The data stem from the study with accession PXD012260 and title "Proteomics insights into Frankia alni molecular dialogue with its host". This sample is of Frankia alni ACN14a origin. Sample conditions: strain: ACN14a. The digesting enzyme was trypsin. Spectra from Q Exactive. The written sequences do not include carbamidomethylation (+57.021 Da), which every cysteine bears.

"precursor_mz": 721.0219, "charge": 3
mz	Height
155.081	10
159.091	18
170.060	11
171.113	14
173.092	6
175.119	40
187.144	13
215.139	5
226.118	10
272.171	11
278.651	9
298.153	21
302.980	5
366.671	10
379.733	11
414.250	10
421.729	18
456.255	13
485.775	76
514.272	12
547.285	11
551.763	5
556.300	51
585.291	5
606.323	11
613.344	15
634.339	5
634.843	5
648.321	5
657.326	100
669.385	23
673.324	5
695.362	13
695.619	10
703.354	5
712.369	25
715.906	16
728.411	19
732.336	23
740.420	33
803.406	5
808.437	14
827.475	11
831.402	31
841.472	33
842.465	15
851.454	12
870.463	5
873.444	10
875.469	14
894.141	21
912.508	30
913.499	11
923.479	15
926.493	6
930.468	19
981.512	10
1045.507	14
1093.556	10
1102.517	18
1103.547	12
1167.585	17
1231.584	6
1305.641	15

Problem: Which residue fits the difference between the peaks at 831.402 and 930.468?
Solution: The two peaks differ by 99.066; this matches valine (V), residue mass 99.068.

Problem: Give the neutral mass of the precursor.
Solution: 2160.044 Da, i.e. (m/z − 1.00728) × 3.

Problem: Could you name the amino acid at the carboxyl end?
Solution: It is arginine (R).

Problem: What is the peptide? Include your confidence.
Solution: RALDEM(+15.99)VVDGM(+15.99)ATALPFHR (secure, 99%)

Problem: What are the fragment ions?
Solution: y(1) (175.119), y(4) (556.300), y(4)++ (278.651), y(5) (669.385), y(6) (740.420), y(7) (841.472), y(8) (912.508), y(11) (1231.584), b(4) (456.255), b(5) (585.291), b(6) (732.336), b(6)++ (366.671), b(7) (831.402), b(8) (930.468), b(9) (1045.507), b(10) (1102.517), b(10)++ (551.763), y(11)-CH4SO (1167.585), y(12)-NH3++ (657.326), a(7) (803.406), int AT-H2O (155.081), int AT (173.092)